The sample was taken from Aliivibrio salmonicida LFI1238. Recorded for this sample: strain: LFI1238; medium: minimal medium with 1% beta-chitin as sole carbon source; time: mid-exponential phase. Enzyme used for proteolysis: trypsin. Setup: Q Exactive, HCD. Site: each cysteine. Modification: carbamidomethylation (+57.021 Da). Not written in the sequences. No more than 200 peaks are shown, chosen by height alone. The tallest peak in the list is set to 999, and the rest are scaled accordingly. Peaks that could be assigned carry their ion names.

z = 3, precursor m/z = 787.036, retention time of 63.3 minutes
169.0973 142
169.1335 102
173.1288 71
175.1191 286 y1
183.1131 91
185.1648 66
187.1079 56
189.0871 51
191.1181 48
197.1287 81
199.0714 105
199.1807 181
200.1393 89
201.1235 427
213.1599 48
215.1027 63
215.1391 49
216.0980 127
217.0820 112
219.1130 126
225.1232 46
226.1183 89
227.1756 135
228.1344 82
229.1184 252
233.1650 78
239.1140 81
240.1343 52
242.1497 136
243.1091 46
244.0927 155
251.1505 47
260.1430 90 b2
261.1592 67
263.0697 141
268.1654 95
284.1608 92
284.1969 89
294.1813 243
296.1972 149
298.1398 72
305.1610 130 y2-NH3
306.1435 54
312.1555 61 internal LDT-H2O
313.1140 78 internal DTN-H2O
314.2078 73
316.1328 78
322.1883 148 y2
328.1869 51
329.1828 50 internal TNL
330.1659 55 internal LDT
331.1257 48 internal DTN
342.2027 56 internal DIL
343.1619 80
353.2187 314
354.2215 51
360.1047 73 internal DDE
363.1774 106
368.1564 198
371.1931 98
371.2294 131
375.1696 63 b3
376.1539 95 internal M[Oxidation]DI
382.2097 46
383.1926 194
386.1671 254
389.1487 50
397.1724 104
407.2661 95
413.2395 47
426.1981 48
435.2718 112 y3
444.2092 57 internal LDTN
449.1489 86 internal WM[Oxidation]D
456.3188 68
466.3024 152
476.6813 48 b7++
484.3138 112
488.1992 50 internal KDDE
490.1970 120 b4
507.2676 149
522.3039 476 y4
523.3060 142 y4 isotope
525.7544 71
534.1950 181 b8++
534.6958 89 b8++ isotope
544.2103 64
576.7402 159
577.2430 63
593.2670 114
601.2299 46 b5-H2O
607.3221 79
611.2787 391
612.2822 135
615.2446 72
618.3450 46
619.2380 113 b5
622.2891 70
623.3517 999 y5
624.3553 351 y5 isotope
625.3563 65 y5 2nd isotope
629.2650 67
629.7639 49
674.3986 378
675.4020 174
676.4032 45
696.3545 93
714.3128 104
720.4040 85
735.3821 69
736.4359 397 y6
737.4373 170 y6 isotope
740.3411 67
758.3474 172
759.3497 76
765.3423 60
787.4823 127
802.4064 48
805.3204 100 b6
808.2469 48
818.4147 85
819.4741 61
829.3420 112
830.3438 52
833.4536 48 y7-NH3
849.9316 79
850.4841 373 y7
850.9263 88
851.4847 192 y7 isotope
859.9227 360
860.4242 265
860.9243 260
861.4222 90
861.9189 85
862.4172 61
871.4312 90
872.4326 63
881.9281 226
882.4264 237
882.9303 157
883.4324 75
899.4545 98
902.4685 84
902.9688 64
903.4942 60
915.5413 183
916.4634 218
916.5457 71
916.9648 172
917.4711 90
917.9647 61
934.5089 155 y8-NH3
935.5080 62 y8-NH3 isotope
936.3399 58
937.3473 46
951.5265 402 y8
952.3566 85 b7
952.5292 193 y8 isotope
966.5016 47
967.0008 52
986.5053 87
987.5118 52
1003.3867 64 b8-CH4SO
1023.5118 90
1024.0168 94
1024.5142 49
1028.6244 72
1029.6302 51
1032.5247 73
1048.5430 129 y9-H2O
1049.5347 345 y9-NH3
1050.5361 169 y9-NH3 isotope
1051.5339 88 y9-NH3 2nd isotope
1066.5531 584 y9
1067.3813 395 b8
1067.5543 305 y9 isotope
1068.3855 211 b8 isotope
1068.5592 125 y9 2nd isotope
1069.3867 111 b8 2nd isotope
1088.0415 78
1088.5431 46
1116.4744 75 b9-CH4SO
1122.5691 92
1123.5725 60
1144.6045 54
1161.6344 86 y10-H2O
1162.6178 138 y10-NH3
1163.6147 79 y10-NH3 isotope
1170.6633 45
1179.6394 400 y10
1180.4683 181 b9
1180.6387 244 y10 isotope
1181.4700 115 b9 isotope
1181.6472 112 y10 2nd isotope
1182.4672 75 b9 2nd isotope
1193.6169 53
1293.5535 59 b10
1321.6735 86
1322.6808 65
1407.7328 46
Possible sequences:
1. MKDDEWM[Oxidation]DILDTNLTSIFR - 99%
Mods: oxidation on M7; Elemental formula: C102H159N25O35S2; Calculated mass: 2358.0872 Da; Matched intensity: 42%; Backbone bonds with an ion: 17 of 18; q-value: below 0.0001; Protein's organism: Aliivibrio salmonicida; Residues whose order the peaks leave open: M1-K2